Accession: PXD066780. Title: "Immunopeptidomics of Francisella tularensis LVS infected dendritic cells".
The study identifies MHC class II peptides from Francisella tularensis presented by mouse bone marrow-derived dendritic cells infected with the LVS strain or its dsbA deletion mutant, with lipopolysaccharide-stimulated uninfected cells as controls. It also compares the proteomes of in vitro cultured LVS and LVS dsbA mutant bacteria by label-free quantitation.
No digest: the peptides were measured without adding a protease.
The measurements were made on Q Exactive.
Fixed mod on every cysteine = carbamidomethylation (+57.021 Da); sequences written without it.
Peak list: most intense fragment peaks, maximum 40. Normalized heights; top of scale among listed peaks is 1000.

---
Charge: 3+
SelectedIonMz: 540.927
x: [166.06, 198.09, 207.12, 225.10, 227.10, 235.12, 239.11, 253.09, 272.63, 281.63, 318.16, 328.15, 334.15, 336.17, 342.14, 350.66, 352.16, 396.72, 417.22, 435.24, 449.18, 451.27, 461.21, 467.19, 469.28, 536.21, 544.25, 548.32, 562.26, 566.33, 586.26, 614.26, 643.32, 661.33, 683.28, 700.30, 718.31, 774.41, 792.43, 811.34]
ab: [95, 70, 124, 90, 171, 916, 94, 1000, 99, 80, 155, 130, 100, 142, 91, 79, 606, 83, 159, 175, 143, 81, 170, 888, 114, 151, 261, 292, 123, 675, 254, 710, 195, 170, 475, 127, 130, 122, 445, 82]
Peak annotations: b2 = 253.09, internal PH = 235.12, b4 = 467.19, b5 = 614.26, y5 = 566.33, b3 = 352.16, b6-H2O = 683.28, y7 = 792.43, y5-H2O = 548.32, a5 = 586.26, internal PHTV = 435.24, internal PE = 227.10, internal PEPHTV = 661.33, internal PEPH = 461.21, internal PHT-H2O = 318.16, b4-H2O = 449.18, internal PHT = 336.17, internal PH-CO = 207.12, internal PEPHT = 562.26, y7-H2O = 774.41, y4 = 469.28, b3-H2O = 334.15, internal HT = 239.11, b6-H2O++ = 342.14, a2 = 225.10, y7++ = 396.72, b7-H2O = 811.34, y4-H2O = 451.27
Assignment: DHVDFSQPEPHTVL (confident)
Formula: C72H105N19O24
Bond coverage: 7 of 13
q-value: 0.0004
Taxon: Mus musculus
Measured neutral mass: 1619.759 Da
Order not shown by the fragments: D1-H2, S6-Q7, P8-E9, H11-L14